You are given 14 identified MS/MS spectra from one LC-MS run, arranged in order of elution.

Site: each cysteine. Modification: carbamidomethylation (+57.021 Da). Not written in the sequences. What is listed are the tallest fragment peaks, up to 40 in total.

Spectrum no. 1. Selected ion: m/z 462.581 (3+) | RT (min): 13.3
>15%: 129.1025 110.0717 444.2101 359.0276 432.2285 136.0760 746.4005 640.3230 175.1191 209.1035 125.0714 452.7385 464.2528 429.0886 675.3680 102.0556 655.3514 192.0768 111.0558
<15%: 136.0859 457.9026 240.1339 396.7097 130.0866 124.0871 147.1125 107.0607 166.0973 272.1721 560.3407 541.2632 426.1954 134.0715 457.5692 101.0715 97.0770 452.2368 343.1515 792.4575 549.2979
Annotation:
y1-H2O: 129.1025
b4: 444.2101
y7: 746.4005
b6: 640.3230
y6: 675.3680
Imm-E: 102.0556
y1-NH3: 130.0866
y1: 147.1125
y5: 560.3407
b5: 541.2632
b4-H2O: 426.1954
Peptide call: KDEAPVADGVEKK
Estimated confidence: 0.99
Molecular formula: C59H100N16O22; Intensity explained: 35%

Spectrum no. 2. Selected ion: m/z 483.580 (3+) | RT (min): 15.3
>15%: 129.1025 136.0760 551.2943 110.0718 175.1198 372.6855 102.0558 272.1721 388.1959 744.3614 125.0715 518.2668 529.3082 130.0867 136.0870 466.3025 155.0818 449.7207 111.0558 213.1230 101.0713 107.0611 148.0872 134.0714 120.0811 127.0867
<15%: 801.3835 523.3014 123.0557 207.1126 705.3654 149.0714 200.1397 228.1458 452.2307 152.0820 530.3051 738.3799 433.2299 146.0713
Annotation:
b5: 551.2943
y1: 175.1198
y7++: 372.6855
Imm-E: 102.0558
y7: 744.3614
y5: 518.2668
y9++: 449.7207
Imm-Q: 101.0713
y8: 801.3835
a5: 523.3014
b7: 705.3654
b2: 228.1458
Peptide call: RAPPEPGPESGQAR
Estimated confidence: 0.90
Molecular formula: C60H97N21O21; Intensity explained: 33%

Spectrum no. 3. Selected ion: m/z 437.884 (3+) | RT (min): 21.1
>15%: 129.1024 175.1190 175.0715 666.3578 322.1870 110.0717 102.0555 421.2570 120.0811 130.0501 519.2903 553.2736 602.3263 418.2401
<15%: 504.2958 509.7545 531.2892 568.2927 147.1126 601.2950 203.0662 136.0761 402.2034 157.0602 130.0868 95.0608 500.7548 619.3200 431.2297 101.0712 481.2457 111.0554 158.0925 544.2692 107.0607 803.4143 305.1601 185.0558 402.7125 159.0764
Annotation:
y1: 175.1190
y2: 322.1870
Imm-E: 102.0555
y3: 421.2570
Imm-F: 120.0811
y4-CH4SO: 504.2958
y4: 568.2927
y5-CH4SO: 619.3200
y1-NH3: 158.0925
y2-NH3: 305.1601
Peptide call: VKGTNEDM[+15.9949]VFR
Estimated confidence: 0.90
Molecular formula: C55H90N16O19S; Intensity explained: 30%
Probable co-eluting peptide: DSSGTGHFTSGVR (3+), giving b2 203.0662, y4 418.2401, y5 519.2903, y6 666.3578, y7 803.4143

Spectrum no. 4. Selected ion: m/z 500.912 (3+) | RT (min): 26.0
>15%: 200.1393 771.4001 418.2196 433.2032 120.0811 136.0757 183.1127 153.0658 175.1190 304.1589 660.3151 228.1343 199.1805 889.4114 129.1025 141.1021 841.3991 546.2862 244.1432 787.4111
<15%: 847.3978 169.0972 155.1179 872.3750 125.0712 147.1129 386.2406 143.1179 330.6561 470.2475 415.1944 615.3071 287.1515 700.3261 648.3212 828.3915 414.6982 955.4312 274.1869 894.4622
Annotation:
b3: 418.2196
y3: 433.2032
Imm-F: 120.0811
y1: 175.1190
y2: 304.1589
y8: 889.4114
b8: 841.3991
y4: 546.2862
y8-NH3: 872.3750
y3-H2O: 415.1944
b2-NH3: 287.1515
b9: 955.4312
Peptide call: FRNPPGGDNLEER
Estimated confidence: 0.99
Molecular formula: C63H97N21O22; Intensity explained: 33%

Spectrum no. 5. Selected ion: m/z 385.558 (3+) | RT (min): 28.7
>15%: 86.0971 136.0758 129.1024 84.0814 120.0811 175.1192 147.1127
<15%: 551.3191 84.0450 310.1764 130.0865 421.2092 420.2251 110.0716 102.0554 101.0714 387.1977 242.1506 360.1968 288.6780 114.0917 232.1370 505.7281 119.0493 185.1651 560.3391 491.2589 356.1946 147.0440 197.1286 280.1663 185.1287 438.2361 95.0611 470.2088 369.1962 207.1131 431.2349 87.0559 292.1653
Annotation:
Imm-L/I: 86.0971
Imm-Y: 136.0758
y1-H2O: 129.1024
Imm-K-NH3: 84.0814
y1: 147.1127
y4: 551.3191
Imm-Q-NH3: 84.0450
y2: 310.1764
y1-NH3: 130.0865
y3-NH3: 421.2092
b3: 420.2251
Imm-Q: 101.0714
internal-LQ: 242.1506
b4: 491.2589
internal-AL: 185.1287
y3: 438.2361
b2: 292.1653
Peptide call: YKQALLQYK
Estimated confidence: 0.99
Molecular formula: C55H87N13O14; Intensity explained: 68%

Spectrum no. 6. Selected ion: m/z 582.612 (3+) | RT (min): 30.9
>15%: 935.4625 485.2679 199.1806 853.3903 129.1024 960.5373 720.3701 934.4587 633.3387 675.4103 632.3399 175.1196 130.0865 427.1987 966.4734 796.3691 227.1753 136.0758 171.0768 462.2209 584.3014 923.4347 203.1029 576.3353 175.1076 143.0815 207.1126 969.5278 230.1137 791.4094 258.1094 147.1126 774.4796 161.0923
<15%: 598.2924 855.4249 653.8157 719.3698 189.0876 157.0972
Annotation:
y9: 853.3903
y1: 175.1196
y9++: 427.1987
y10: 966.4734
y8: 796.3691
b2-H2O: 171.0768
b3-H2O: 258.1094
a2: 161.0923
y12++: 598.2924
y13-NH3++: 653.8157
b2: 189.0876
Peptide call: STSFQTQLGPSGHDAGR
Estimated confidence: 0.90
Molecular formula: C72H112N24O27; Intensity explained: 24%

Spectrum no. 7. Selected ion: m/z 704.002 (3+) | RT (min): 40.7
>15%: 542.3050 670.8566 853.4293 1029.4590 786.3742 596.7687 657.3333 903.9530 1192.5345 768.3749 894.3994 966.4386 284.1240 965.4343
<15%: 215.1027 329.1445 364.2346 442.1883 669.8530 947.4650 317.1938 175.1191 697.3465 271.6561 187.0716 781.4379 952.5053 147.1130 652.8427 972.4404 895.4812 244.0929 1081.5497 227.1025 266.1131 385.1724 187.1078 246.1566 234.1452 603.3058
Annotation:
y5: 542.3050
y10: 1029.4590
y7: 786.3742
y6: 657.3333
b3: 364.2346
y3: 317.1938
y1: 175.1191
y5++: 271.6561
internal-GE: 187.0716
b7: 781.4379
b9: 952.5053
y9: 972.4404
b8: 895.4812
internal-GEG: 244.0929
b10: 1081.5497
y2: 246.1566
Peptide call: ILHVNGFNGEGGEEDPQAAR
Estimated confidence: 0.99
Molecular formula: C89H136N28O32; Intensity explained: 45%

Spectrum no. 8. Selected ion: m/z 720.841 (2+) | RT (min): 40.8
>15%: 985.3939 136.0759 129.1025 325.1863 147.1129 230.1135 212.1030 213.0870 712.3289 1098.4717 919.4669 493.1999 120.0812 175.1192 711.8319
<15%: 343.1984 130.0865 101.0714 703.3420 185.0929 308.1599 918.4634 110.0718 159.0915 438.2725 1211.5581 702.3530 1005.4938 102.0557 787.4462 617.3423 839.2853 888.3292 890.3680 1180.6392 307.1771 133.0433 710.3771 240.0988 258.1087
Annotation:
y8: 985.3939
Imm-Y: 136.0759
y1-H2O: 129.1025
b3-H2O: 325.1863
y1: 147.1129
b2: 230.1135
b2-H2O: 212.1030
b2-NH3: 213.0870
prec-NH3++: 712.3289
y9: 1098.4717
y8++: 493.1999
prec-H2O++: 711.8319
b3: 343.1984
y1-NH3: 130.0865
a1: 101.0714
internal-PS: 185.0929
b4-H2O: 438.2725
y10: 1211.5581
Imm-E: 102.0557
Imm-C(cam): 133.0433
Peptide call: QTILPSCSYEDK
Estimated confidence: 0.90
Molecular formula: C61H97N15O23S; Intensity explained: 68%

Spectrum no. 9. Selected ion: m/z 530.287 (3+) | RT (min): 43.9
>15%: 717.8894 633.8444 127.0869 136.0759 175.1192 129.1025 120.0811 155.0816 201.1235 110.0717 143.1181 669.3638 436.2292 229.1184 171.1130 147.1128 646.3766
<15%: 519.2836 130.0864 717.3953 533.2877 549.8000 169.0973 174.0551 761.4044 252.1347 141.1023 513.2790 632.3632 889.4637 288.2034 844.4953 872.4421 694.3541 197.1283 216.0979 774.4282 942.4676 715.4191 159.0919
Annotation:
y13++: 717.8894
y11++: 633.8444
a2: 127.0869
y1: 175.1192
b2: 155.0816
y12++: 669.3638
y9++: 549.8000
b3: 252.1347
Peptide call: GPPAPAPEVEELARR
Estimated confidence: 0.90
Molecular formula: C69H113N21O22; Intensity explained: 40%

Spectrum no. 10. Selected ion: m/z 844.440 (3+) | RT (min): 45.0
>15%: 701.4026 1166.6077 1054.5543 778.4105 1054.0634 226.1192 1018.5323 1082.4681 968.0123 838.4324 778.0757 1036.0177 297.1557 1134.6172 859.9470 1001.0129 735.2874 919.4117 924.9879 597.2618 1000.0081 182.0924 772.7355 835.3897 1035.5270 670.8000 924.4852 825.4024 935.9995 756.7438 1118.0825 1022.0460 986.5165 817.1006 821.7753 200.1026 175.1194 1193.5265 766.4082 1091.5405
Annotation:
y13++: 701.4026
y22++: 1166.6077
y22+++ 13C: 778.4105
y20++: 1054.0634
y19++: 1018.5323
y18++: 968.0123
prec-H2O+++: 838.4324
y22+++: 778.0757
b3: 297.1557
y17++ 13C: 924.9879
b2-H2O: 182.0924
y17++: 924.4852
y21++: 1118.0825
b2: 200.1026
y1: 175.1194
Peptide call: QAPQATSGLM[+15.9949]EPPGPSTPIVQRPR
Estimated confidence: 0.90
Molecular formula: C108H179N33O35S; Intensity explained: 48%

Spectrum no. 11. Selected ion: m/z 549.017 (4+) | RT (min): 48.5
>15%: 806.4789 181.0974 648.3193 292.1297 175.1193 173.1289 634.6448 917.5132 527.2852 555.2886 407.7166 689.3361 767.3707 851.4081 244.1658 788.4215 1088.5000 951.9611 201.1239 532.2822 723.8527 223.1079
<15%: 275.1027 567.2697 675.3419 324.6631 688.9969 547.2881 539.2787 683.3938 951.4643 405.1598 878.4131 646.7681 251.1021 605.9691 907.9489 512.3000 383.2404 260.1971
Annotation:
b3: 292.1297
y16+++: 634.6448
y5: 555.2886
y7++: 407.7166
y17+++ 13C: 689.3361
y14++: 851.4081
y16++ 13C: 951.9611
y17+++: 688.9969
y16++: 951.4643
y15++: 907.9489
y3: 383.2404
Peptide call: GAYSLSIRDWDDMKGDHVK
Estimated confidence: 0.90
Molecular formula: C95H145N27O31S; Intensity explained: 26%

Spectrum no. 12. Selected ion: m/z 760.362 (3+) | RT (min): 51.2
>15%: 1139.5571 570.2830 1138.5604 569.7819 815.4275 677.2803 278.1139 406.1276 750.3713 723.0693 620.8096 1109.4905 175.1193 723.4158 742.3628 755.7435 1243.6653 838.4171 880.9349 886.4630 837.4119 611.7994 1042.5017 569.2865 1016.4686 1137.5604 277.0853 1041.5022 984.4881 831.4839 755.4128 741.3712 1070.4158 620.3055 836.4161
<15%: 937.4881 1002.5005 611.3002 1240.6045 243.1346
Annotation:
y7: 815.4275
b3: 406.1276
y11: 1243.6653
y16++: 880.9349
y8: 886.4630
b18++: 1016.4686
b2: 277.0853
Peptide call: M[+15.9949]EEICGGDKPFLAPNDLQTK
Estimated confidence: 0.90
Molecular formula: C97H155N25O34S2; Intensity explained: 17%

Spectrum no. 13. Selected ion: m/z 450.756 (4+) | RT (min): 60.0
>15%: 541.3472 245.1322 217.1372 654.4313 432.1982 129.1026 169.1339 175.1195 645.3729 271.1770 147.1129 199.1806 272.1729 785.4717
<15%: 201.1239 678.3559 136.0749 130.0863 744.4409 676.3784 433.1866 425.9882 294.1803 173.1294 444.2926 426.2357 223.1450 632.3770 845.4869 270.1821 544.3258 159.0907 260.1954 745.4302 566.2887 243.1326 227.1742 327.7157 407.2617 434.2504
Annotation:
y1-H2O: 129.1026
a2: 169.1339
y5: 645.3729
y1: 147.1129
y1-NH3: 130.0863
y6: 744.4409
y15++++: 425.9882
y2: 294.1803
b8-NH3++: 426.2357
y7: 845.4869
y4: 544.3258
y3: 407.2617
Peptide call: VPDKLLDSSTVTHLFK
Estimated confidence: 0.90
Molecular formula: C82H134N20O25; Intensity explained: 25%
Probable co-eluting peptide: IMLPGVLR (2+), giving y1 175.1195, b2 245.1322, y4 444.2926, y5 541.3472, y6 654.4313, y7 785.4717

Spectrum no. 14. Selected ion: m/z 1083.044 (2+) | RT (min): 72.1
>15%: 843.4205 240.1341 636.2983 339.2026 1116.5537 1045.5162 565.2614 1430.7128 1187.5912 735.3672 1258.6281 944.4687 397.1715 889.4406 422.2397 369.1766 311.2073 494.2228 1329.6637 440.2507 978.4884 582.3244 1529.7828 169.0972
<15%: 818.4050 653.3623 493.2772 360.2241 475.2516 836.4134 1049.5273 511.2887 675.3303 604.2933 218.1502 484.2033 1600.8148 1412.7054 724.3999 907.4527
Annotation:
y9: 843.4205
internal-PAA: 240.1341
b7: 636.2983
internal-VPAA: 339.2026
y12: 1116.5537
y11: 1045.5162
b6: 565.2614
y16: 1430.7128
y13: 1187.5912
b8: 735.3672
y14: 1258.6281
y10: 944.4687
b4: 397.1715
b10-H2O: 889.4406
a4: 369.1766
b5: 494.2228
y15: 1329.6637
internal-PAAVT: 440.2507
b11: 978.4884
y17: 1529.7828
internal-PA: 169.0972
b9-H2O: 818.4050
y4: 360.2241
y5: 475.2516
b9: 836.4134
b12: 1049.5273
internal-PAAVTA: 511.2887
y7: 675.3303
y6: 604.2933
y2: 218.1502
internal-PAAED: 484.2033
y18: 1600.8148
y16-H2O: 1412.7054
b10: 907.4527
Peptide call: [-17.0265]-QADVPAAVTAAAATTPAAEDAAAK
Estimated confidence: 0.99
Molecular formula: C92H149N25O35; Intensity explained: 91%

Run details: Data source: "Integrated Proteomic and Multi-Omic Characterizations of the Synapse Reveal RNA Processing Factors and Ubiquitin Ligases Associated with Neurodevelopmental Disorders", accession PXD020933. The study covers Homo sapiens and Mus musculus. The study maps the composition of the excitatory synapse by proteomics of postsynaptic density (PSD) preparations from human iPSC-derived induced neurons and third-trimester fetal human cortex. It also maps the interactors of the neurodevelopmental disorder proteins CUL3 and DDX3X by immunoprecipitation from adult mouse cortex, with IgG as control. Sample conditions: strain: hiPSC-derived induced neurons; material: induced neurons; time: 3 weeks; extract: postsynaptic density fraction. Digestion protease: trypsin. For these measurements the instrument was Q Exactive and fragmentation was done by HCD.